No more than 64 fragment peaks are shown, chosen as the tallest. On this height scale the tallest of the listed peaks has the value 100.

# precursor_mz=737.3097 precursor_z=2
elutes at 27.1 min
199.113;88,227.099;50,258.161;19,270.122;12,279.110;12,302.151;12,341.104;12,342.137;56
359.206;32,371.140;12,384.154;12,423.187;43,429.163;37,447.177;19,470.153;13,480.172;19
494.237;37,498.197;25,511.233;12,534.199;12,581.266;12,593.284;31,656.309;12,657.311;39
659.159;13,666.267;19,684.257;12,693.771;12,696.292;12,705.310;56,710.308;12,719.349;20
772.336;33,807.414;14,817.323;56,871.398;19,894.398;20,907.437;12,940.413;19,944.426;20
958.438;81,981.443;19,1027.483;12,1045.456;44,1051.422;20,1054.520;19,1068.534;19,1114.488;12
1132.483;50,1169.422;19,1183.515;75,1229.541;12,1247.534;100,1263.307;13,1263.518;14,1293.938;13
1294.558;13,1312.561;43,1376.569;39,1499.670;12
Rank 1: PEDSSSVDYAM(+15.99)EK
Certainty: 0.99
Modified residues: oxidation on M11 | Formula: C60H92N14O27S | Monoisotopic mass: 1472.5977 Da | Mass error: +4.8 ppm | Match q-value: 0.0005 | Protein match: Uridine kinase (AN1_LOCUS24261, A0A654G7T9) | Position in protein: 2-14 | Measured neutral mass: 1472.605 Da | Stretches of unproven order: V7-D8, M11-K13
Fragment annotation: 423.187 [y3], 494.237 [y4], 871.398 [y7], 1045.456 [y9], 1132.483 [y10], 1247.534 [y11], 1376.569 [y12], 227.099 [b2], 429.163 [b4], 817.323 [b8], 1051.422 [b10], 940.413 [y8-H2O], 1114.488 [y10-H2O], 1183.515 [y11-CH4SO], 1312.561 [y12-CH4SO], 705.310 [p-CH4SO²⁺]

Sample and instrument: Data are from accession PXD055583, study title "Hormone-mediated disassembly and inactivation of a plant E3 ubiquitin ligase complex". Organism of origin: Arabidopsis thaliana. The study asks how the hormone abscisic acid (ABA) stabilizes its receptor PYL8 by affecting the assembly of CRL4-CDDD E3 ubiquitin ligase complexes and their association with the COP9 signalosome (CSN) in Arabidopsis. Proteomic analysis was used to identify proteins associated with these complexes. The digestion used trypsin. Note that the instrument was TripleTOF 5600.